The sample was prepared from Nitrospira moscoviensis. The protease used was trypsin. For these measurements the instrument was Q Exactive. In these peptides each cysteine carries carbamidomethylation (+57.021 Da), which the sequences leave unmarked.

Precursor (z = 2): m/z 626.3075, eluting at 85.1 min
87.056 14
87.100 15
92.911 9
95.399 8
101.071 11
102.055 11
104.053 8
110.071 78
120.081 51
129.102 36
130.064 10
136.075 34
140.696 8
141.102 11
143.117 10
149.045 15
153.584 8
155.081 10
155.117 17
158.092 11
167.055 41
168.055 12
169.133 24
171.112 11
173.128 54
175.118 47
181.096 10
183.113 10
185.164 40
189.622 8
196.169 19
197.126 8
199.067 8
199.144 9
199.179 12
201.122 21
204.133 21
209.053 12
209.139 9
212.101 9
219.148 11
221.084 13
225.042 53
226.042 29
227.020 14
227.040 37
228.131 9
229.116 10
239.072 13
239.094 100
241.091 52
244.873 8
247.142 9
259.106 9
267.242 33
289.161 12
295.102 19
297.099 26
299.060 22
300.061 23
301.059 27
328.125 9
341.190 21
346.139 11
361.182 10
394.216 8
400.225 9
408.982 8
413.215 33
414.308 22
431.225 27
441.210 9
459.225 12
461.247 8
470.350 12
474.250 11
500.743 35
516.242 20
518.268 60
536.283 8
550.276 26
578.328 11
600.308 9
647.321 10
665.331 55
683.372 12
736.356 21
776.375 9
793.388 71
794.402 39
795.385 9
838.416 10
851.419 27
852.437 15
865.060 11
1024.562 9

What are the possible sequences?
(pyro)-QFSIGAFGTAGGR
Chance of being right: 99%

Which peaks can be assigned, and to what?
y1 at 175.118 | y3 at 289.161 | y5 at 461.247 | y6 at 518.268 | y7 at 665.331 | y9 at 793.388 | b2 at 259.106 | b3 at 346.139 | b4 at 459.225 | b5 at 516.242 | y1-NH3 at 158.092 | y7-H2O at 647.321 | y9-NH3 at 776.375 | b3-H2O at 328.125 | b4-H2O at 441.210 | a4 at 431.225 | imm. Q at 101.071 | imm. F at 120.081

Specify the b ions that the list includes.
b2, b3, b4 and b5.

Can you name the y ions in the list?
y1, y3, y5, y6, y7 and y9.

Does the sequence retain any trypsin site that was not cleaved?
Missed sites: 0.

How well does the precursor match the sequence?
We calculate m/z 626.3095, so the error is -3.1 ppm.